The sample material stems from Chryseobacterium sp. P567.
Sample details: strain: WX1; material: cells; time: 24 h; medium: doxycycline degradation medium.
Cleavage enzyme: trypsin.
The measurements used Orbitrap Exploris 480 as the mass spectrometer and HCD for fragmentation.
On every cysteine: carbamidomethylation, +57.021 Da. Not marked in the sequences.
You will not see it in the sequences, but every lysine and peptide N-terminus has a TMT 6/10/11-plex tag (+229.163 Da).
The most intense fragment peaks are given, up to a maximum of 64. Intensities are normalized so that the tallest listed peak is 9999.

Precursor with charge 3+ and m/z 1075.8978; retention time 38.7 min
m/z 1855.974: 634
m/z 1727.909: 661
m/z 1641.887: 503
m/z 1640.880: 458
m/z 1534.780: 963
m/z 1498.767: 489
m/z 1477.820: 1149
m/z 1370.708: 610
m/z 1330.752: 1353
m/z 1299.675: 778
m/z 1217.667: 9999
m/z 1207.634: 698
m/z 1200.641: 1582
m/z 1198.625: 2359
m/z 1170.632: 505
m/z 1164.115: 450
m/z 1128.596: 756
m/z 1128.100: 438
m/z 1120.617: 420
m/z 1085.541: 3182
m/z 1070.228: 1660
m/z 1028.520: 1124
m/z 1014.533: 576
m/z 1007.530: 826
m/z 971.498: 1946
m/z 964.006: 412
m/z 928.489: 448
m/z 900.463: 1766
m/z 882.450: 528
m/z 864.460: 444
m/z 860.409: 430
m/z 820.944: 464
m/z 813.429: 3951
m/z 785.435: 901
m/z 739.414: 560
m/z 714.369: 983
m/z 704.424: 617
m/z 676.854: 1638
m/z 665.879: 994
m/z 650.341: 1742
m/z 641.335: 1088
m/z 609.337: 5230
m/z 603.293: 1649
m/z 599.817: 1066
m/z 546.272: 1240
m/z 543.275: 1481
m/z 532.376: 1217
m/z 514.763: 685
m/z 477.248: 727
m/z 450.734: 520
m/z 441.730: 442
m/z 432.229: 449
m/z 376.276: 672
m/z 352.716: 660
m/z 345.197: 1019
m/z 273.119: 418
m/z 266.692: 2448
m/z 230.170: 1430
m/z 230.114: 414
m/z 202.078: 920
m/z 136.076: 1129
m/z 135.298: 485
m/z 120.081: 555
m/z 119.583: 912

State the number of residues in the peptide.
Its length is 28 residues.

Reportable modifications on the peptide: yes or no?
No modifications to list.

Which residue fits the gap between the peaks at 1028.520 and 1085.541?
A difference of 57.021 is observed; it matches glycine (G), residue mass 57.021.

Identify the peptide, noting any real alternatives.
{"DSNGPISAGGITAGASYFIPLSSEGDRK": "99%"}

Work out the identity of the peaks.
  120.081 F immonium
  136.076 Y immonium
  230.114 int. TAG
  230.170 whole tag
  266.692 y2 2+
  273.119 int. SAGG
  345.197 b1
  352.716 y4 2+
  376.276 y1
  432.229 b2
  532.376 y2
  546.272 b3
  603.293 b4
  609.337 y9 2+
  665.879 y10 2+
  704.424 y4
  739.414 y11 2+
  785.435 a6
  813.429 b6
  820.944 y12 2+
  864.460 y13 2+
  882.450 b7-H2O
  900.463 b7
  928.489 y15 2+
  964.006 y16 2+
  971.498 b8
  1007.530 y7
  1014.533 y17 2+
  1028.520 b9
  1070.228 p-NH3 3+
  1085.541 b10
  1120.617 y8
  1128.100 y20 2+
  1128.596 y20 2+ M+1
  1170.632 a11
  1198.625 b11
  1200.641 y9-NH3
  1217.667 y9
  1299.675 b12
  1330.752 y10
  1370.708 b13
  1477.820 y11
  1498.767 b15
  1640.880 y12
  1641.887 y12 M+1
  1727.909 y13
  1855.974 y15

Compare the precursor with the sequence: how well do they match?
From the calculated m/z, 1075.8979, an error of -0.1 ppm follows.

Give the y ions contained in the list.
y1, y2, y4, y7, y8, y9, y10, y11, y12, y13, y15, y16, y17 and y20.